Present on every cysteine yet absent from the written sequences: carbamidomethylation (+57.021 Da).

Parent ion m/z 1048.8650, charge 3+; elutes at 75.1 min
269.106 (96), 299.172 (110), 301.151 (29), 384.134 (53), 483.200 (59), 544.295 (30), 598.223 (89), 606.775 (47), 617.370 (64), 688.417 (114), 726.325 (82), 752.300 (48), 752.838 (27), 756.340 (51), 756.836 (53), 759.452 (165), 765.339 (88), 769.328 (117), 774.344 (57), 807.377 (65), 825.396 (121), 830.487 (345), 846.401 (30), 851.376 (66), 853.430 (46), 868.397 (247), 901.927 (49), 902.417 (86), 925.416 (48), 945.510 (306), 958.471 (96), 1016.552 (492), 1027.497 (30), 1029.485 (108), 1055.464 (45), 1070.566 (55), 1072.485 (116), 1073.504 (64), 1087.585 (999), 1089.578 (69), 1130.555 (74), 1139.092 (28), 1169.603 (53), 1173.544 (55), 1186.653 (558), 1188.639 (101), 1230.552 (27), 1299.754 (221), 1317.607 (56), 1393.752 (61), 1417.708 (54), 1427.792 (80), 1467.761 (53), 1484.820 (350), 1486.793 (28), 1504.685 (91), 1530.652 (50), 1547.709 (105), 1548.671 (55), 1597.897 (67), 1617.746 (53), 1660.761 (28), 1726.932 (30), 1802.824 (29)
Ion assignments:
617.370: y5
688.417: y6
759.452: y7
830.487: y8
945.510: y9
1016.552: y10
1087.585: y11
544.295: y11^2
1186.653: y12
1299.754: y13
1427.792: y14
1484.820: y15
1597.897: y16
1726.932: y17
1139.092: y23^2
1188.639: y24^2
269.106: b2
384.134: b3
483.200: b4
598.223: b5
769.328: b6
868.397: b7
925.416: b8
1072.485: b9
1173.544: b10
1230.552: b11
1317.607: b12
774.344: b14^2
1660.761: b15
1029.485: b19^2
1070.566: y11-NH3
752.300: b6-NH3
851.376: b7-NH3
1055.464: b9-NH3
606.775: b11-H2O^2
1530.652: b14-NH3
765.339: b14-H2O^2
299.172: internal IGQ
301.151: internal AAAS
Candidate: HMDVDK[+43.0058]VGFTGSTEIGQLVAADAAASNLKR
Confidence in the match: 0.90
Alternatives: none in contention
Modified residues: carbamylation on K6
Chemical formula: C133H218N40O46S
Calculated monoisotopic mass: 3143.5670 Da
Share of listed intensity explained: 79%
Bonds covered: 24 of 29
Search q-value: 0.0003

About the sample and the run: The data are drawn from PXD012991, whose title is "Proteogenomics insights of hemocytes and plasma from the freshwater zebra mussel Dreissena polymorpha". Sample species: Dreissena polymorpha. Digestion of the proteins employed trypsin. Acquisition was done on Q Exactive.